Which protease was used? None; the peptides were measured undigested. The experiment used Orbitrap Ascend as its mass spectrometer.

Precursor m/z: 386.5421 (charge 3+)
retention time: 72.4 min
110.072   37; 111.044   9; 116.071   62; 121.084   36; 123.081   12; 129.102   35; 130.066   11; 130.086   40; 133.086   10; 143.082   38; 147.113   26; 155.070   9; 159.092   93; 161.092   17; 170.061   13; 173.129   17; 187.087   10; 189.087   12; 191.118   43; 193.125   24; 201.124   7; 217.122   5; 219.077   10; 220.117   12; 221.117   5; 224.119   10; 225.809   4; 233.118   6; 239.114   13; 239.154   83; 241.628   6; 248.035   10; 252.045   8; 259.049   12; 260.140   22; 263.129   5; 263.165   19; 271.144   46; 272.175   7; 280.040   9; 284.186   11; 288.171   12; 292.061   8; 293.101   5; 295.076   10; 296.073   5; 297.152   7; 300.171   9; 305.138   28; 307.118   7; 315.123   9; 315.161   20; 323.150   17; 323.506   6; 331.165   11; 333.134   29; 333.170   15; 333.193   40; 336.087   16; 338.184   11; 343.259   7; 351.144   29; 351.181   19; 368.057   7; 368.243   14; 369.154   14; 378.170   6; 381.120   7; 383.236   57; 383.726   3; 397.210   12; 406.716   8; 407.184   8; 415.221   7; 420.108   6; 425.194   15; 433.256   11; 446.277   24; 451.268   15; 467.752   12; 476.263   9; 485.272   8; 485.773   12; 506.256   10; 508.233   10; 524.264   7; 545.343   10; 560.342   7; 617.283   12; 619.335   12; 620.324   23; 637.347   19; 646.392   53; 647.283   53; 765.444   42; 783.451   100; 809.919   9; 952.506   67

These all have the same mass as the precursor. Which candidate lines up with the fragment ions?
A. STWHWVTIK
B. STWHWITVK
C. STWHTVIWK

STWHTVIWK, option C. Matched ions (b and y): 6 for A, 6 for B and 9 for C.

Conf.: near certain
Peak identities: 110.072 H immonium | 129.102 y(1)-H2O | 130.086 y(1)-NH3 | 147.113 y(1) | 159.092 W immonium | 161.092 a(2) | 189.087 b(2) | 333.193 y(2) | 338.184 int(HTV) | 407.184 int(TWH-H2O) | 425.194 int(TWH) | 446.277 y(3) | 451.268 int(HTVI) | 476.263 y(7)-H2O++ | 485.272 y(7)++ | 506.256 b(8)++ | 524.264 int(WHTV) | 545.343 y(4) | 646.392 y(5) | 765.444 y(6)-H2O | 783.451 y(6) | 952.506 y(7)-NH3